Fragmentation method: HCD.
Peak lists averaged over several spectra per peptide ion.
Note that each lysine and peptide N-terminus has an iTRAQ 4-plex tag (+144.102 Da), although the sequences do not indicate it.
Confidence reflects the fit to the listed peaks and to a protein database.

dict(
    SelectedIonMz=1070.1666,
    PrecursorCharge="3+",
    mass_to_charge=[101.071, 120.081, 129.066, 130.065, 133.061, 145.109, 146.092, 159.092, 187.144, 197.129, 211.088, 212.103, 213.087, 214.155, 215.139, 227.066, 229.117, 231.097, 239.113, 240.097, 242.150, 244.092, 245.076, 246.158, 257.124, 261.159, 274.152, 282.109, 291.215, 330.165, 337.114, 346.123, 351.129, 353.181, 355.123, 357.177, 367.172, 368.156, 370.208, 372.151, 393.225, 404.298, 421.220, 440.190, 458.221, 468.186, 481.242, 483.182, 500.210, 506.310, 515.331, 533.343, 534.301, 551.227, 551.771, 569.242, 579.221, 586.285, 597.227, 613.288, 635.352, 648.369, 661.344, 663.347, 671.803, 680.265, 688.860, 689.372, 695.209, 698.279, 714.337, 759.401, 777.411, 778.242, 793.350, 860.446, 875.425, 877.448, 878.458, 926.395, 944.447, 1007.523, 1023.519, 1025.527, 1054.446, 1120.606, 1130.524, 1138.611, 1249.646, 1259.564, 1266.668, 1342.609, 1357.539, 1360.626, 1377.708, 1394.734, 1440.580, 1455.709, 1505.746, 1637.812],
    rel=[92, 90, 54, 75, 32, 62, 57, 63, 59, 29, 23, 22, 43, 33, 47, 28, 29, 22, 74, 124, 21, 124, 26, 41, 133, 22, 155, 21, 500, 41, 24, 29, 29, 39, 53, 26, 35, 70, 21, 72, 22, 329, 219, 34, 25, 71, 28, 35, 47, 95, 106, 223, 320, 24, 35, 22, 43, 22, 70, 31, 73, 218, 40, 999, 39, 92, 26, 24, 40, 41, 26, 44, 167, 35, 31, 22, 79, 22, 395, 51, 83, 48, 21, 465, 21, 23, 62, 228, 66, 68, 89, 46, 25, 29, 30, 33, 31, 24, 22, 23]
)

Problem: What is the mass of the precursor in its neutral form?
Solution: Subtract 1.00728 from the m/z and multiply the result by 3: 3207.478 Da.

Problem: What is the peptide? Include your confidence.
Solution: EFLEPDS[+79.9663]WETLDQQQLFTEDELK, high

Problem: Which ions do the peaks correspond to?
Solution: b4 at 663.347; y1 at 291.215; y7 at 1025.527; y6 at 878.458; y2 at 404.298; b3 at 534.301; y8 at 1138.611; y3 at 533.343; b2 at 421.220; y4 at 648.369; y5 at 777.411; b1 at 274.152; internal QQ at 257.124; internal DQ at 244.092; y3-H2O at 515.331; a3 at 506.310; immonium Q at 101.071; immonium F at 120.081; y9 at 1266.668; b7-H3PO4 at 944.447; b6 at 875.425; a4 at 635.352; internal DQQ at 372.151; b9-H3PO4 at 1259.564; y9-NH3 at 1249.646; immonium W at 159.092; b8-H3PO4 at 1130.524; whole tag at 145.109; internal TL-CO at 187.144; y7-H2O at 1007.523; internal TL at 215.139; internal DQQQ at 500.210; y5-H2O at 759.401; internal PD at 213.087; a1 at 246.158; internal TLD at 330.165; internal PDS[+79.9663]WE at 695.209; internal QL-CO at 214.155; y10 at 1394.734; b10-H2O at 1440.580; y10-NH3 at 1377.708; internal LD at 229.117; internal TL-H2O at 197.129; internal TED at 346.123; b10-H3PO4 at 1360.626; internal ED-H2O at 227.066; internal ED at 245.076; internal LDQ at 357.177; y10-H2O²⁺ at 688.860; internal TLDQ at 458.221; b9 at 1357.539; y10-H2O²⁺ isotope at 689.372; y8-H2O at 1120.606; y12 at 1637.812; a2 at 393.225; y6-H2O at 860.446; internal ET at 231.097; internal FL at 261.159; internal QQL at 370.208; internal QL at 242.150

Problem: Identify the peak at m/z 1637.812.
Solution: m/z: 1637.812 | Ion: y12 | Description: the last 12 residues (DQQQLFTEDELK), charge 1+

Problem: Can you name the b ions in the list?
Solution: b1, b2, b3, b4, b6 and b9.

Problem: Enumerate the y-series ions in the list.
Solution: y1, y2, y3, y4, y5, y6, y7, y8, y9, y10 and y12.

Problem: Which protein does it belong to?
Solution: Nucleobindin-2 (Nucb2, P81117), residues 326 to 348.